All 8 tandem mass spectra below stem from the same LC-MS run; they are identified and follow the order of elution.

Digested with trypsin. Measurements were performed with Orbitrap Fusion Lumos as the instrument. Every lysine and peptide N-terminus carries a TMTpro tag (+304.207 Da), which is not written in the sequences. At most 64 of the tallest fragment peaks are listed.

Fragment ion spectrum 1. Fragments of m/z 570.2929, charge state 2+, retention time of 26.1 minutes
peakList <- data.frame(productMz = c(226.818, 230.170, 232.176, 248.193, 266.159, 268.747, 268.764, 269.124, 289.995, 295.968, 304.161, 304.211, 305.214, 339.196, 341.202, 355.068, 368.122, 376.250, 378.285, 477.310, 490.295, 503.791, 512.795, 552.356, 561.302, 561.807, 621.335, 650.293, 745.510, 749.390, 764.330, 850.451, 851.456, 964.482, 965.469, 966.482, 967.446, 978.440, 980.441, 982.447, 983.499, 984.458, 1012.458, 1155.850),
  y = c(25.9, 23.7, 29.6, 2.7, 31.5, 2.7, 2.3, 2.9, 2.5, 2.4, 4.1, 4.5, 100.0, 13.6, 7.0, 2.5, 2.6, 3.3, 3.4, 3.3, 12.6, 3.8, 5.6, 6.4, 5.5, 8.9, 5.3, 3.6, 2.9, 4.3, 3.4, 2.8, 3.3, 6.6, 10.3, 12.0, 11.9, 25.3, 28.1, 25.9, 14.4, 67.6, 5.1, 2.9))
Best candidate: ANMQSER
How sure: 90%
Fragment annotation: 304.161 (y2), 305.214 (cleaved tag), 376.250 (b1), 490.295 (b2), 621.335 (b3), 650.293 (y5), 749.390 (b4), 764.330 (y6), 965.469 (b6)

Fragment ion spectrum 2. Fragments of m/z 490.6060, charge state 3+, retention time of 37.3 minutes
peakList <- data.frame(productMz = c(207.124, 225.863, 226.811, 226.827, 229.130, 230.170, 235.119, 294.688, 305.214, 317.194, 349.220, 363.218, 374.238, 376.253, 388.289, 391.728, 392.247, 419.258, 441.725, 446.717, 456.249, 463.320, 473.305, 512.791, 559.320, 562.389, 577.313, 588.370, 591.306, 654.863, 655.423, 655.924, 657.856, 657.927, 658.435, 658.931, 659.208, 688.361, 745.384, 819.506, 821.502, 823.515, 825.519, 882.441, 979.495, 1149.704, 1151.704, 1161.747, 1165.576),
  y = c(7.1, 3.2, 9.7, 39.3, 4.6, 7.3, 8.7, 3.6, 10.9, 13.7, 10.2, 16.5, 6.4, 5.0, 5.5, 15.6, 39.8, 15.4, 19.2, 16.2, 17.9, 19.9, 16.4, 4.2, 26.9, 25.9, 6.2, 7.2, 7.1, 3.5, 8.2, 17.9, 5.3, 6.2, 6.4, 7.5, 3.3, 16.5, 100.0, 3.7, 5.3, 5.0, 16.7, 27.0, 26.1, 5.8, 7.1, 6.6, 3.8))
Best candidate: SVPHGEIEAAR
How sure: 99%
Fragment annotation: 207.124 (PH-CO internal), 229.130 (y2-NH3), 235.119 (PH internal), 305.214 (cleaved tag), 317.194 (y3), 363.218 (b4^2), 391.728 (b5^2), 392.247 (b1), 441.725 (y8^2), 456.249 (b6^2), 463.320 (a2), 473.305 (b2-H2O), 512.791 (b7^2), 559.320 (y5), 577.313 (b8^2), 588.370 (b3), 688.361 (y6), 745.384 (y7), 882.441 (y8), 979.495 (y9)

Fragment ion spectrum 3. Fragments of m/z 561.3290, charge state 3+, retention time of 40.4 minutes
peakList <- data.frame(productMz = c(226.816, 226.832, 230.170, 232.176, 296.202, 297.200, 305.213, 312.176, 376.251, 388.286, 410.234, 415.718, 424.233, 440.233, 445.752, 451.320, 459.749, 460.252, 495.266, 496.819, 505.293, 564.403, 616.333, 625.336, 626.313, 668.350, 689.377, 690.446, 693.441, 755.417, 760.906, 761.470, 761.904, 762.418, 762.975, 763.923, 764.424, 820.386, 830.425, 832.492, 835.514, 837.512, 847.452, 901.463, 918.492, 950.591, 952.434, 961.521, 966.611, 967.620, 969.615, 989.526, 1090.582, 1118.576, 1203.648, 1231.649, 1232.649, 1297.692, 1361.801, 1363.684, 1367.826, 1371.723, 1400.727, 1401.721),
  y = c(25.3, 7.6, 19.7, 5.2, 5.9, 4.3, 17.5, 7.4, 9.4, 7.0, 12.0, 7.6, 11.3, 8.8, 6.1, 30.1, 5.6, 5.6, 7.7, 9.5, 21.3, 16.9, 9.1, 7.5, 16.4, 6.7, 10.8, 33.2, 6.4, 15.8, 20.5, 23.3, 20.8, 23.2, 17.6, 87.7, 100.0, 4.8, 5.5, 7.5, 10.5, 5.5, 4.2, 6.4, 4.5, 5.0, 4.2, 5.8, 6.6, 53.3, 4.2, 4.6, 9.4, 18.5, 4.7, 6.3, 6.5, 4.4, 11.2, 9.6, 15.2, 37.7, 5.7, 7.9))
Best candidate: REQEAAELK
How sure: 99%
Fragment annotation: 305.213 (cleaved tag), 415.718 (b4-NH3^2), 424.233 (b4^2), 451.320 (y1), 459.749 (b5^2), 460.252 (b5^2 isotope), 495.266 (b6^2), 564.403 (y2), 616.333 (b8^2), 693.441 (y3), 830.425 (b4-NH3), 835.514 (y5), 847.452 (b4), 901.463 (b5-NH3), 918.492 (b5), 989.526 (b6), 1118.576 (b7), 1203.648 (y8-H2O), 1231.649 (b8), 1232.649 (b8 isotope)

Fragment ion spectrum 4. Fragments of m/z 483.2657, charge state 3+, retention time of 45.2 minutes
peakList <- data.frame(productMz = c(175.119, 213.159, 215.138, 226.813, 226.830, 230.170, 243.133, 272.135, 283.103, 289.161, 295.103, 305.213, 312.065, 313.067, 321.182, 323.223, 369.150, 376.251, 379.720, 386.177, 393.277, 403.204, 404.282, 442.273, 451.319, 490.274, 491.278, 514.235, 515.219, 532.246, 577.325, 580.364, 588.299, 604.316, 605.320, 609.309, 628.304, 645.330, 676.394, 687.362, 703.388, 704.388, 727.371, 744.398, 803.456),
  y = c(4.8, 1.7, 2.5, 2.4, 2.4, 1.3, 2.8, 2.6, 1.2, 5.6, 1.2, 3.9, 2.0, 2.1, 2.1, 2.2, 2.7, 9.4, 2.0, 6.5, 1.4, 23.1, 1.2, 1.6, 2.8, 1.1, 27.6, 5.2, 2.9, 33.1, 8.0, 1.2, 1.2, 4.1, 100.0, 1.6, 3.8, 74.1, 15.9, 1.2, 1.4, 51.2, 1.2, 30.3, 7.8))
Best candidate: ADNVVLENGGR
How sure: 99%
Fragment annotation: 175.119 (y1), 213.159 (VL internal), 215.138 (LE-CO internal), 243.133 (LE internal), 272.135 (y3-NH3), 289.161 (y3), 305.213 (cleaved tag), 376.251 (b1), 386.177 (y4-NH3), 403.204 (y4), 491.278 (b2), 514.235 (y5-H2O), 515.219 (y5-NH3), 532.246 (y5), 577.325 (a3), 588.299 (b3-NH3), 605.320 (b3), 628.304 (y6-NH3), 645.330 (y6), 676.394 (a4), 687.362 (b4-NH3), 704.388 (b4), 727.371 (y7-NH3), 744.398 (y7), 803.456 (b5)

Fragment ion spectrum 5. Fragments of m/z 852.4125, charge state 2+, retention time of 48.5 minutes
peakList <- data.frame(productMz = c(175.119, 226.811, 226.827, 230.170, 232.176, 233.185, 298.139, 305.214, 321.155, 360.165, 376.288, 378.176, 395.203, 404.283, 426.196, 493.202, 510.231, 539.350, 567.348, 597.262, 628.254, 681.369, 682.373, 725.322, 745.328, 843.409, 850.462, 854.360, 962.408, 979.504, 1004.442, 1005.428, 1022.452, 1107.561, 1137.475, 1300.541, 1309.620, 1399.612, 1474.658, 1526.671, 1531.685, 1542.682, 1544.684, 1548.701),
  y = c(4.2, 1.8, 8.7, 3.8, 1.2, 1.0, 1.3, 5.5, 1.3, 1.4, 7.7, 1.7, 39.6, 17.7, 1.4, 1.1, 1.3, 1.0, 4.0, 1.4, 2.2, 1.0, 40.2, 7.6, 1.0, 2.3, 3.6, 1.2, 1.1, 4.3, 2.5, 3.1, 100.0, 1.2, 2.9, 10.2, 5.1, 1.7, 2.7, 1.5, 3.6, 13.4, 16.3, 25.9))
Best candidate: VYDPAEQSDGYR
How sure: 99%
Fragment annotation: 175.119 (y1), 298.139 (PAE internal), 305.214 (cleaved tag), 321.155 (y2-NH3), 376.288 (a1), 378.176 (y3-NH3), 395.203 (y3), 404.283 (b1), 426.196 (PAEQ internal), 493.202 (y4-NH3), 510.231 (y4), 539.350 (a2), 567.348 (b2), 597.262 (y5), 628.254 (PAEQSD internal), 682.373 (b3), 725.322 (y6), 843.409 (precursor-H2O^2), 850.462 (b5), 854.360 (y7), 979.504 (b6), 1004.442 (y9-H2O), 1005.428 (y9-NH3), 1022.452 (y9), 1107.561 (b7), 1137.475 (y10), 1300.541 (y11), 1309.620 (b9)

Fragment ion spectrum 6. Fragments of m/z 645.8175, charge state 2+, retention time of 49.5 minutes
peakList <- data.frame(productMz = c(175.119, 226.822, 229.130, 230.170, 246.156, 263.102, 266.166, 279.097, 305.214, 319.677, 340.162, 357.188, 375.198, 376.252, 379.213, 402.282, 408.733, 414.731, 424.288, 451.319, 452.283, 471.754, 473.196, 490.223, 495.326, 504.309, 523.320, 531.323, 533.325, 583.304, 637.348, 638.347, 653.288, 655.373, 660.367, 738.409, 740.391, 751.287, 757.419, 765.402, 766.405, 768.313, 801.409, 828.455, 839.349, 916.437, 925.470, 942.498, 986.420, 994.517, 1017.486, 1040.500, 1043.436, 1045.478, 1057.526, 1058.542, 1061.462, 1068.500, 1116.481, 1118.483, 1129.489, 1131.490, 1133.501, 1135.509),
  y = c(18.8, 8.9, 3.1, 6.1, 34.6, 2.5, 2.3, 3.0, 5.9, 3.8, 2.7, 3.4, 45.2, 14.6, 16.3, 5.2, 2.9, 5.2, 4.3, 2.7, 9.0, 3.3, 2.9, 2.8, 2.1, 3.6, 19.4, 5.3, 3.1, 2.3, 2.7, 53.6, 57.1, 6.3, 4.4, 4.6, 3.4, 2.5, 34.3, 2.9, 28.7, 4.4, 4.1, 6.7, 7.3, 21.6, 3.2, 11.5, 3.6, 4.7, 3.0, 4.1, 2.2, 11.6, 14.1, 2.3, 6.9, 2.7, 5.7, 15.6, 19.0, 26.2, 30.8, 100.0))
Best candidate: FADYDEAR
How sure: 99%
Fragment annotation: 175.119 (y1), 229.130 (y2-NH3), 246.156 (y2), 279.097 (DY internal), 305.214 (cleaved tag), 357.188 (y3-H2O), 375.198 (y3), 424.288 (a1), 452.283 (b1), 473.196 (y4-NH3), 490.223 (y4), 495.326 (a2), 523.320 (b2), 638.347 (b3), 653.288 (y5), 751.287 (y6-NH3), 768.313 (y6), 801.409 (b4), 839.349 (y7), 916.437 (b5), 1017.486 (a6), 1045.478 (b6)

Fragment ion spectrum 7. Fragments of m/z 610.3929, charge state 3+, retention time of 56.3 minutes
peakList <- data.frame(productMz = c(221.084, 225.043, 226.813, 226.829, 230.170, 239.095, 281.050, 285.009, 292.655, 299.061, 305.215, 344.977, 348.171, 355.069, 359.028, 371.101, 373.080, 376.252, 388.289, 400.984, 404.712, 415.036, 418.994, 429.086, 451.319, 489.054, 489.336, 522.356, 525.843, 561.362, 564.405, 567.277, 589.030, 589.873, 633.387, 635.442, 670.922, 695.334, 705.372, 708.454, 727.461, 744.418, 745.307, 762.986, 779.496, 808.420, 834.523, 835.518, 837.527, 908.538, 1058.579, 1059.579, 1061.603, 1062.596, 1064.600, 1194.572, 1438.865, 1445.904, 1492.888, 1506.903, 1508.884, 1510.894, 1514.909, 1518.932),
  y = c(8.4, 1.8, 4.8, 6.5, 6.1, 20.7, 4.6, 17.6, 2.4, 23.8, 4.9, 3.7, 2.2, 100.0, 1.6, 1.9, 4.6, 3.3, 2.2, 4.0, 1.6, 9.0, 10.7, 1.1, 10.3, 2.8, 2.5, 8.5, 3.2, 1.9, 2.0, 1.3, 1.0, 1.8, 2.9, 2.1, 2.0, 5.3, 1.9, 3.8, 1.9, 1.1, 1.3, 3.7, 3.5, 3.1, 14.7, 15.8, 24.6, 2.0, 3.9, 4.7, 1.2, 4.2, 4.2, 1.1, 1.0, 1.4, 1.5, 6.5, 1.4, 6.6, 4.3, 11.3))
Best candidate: ALKEAGSLK
How sure: 90%
Fragment annotation: 305.215 (cleaved tag), 376.252 (b1), 451.319 (y1), 489.336 (b2), 525.843 (b4^2), 561.362 (b5^2), 564.405 (y2), 589.873 (b6^2), 633.387 (b7^2), 670.922 (y7^2), 708.454 (y4), 727.461 (y8^2), 779.496 (y5), 908.538 (y6)

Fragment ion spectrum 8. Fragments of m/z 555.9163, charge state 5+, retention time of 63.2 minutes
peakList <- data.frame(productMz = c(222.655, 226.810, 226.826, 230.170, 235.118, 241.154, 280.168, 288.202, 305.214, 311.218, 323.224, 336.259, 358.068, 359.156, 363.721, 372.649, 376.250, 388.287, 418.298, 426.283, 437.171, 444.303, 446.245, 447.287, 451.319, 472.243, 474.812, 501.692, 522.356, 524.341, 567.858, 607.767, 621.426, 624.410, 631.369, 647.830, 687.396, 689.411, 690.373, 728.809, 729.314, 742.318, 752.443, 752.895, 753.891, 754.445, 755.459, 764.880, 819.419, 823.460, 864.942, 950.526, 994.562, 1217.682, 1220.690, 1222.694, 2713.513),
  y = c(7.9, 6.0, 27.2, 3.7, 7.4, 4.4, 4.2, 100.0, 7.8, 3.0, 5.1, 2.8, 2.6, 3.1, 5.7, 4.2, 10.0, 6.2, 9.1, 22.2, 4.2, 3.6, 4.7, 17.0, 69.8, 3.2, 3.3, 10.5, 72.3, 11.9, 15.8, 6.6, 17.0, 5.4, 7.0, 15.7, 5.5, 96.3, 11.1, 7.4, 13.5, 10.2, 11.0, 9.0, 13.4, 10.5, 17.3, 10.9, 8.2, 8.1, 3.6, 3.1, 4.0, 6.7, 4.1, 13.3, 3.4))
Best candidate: KNPVSIPHTVWYADDIRR
How sure: 90%
Fragment annotation: 222.655 (y3^2), 280.168 (y4^2), 305.214 (cleaved tag), 426.283 (b2^2), 444.303 (y3), 474.812 (b3^2), 524.341 (b4^2), 567.858 (b5^2), 647.830 (y10^2), 764.880 (y12^2), 864.942 (y14^2)